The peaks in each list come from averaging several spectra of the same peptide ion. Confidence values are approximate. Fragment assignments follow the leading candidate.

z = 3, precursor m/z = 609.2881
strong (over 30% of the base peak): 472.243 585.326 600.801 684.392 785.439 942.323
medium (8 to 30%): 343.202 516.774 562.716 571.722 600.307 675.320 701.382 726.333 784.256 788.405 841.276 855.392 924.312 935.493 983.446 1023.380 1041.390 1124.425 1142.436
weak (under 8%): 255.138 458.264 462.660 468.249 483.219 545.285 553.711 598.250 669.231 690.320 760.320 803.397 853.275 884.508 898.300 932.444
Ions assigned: 255.138 (y2-NH3+), 343.202 (y3+), 462.660 (b9-H2O++), 472.243 (y4+), 562.716 (b11-H2O++), 571.722 (b11++), 585.326 (y5+), 669.231 (b6+), 684.392 (y6+), 784.256 (b7+), 785.439 (y7+), 841.276 (b8+), 884.508 (y8+), 924.312 (b9-H2O+), 942.323 (b9+), 1023.380 (b10-H2O+), 1041.390 (b10+), 1124.425 (b11-H2O+), 1142.436 (b11+)
Match: ADC(cam)NHADGTVTVIEAPR
Confidence: very strong
Mods: carbamidomethylation on C3
Monoisotopic mass: 1824.8425 Da
Source protein: Methionine S-methyltransferase (MMT1, Q8W519)
Position in protein: 503-519
Order taken from the database: A1-A6, A15-R17

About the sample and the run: The sample derives from Zea mays. Method used for fragmentation: CID.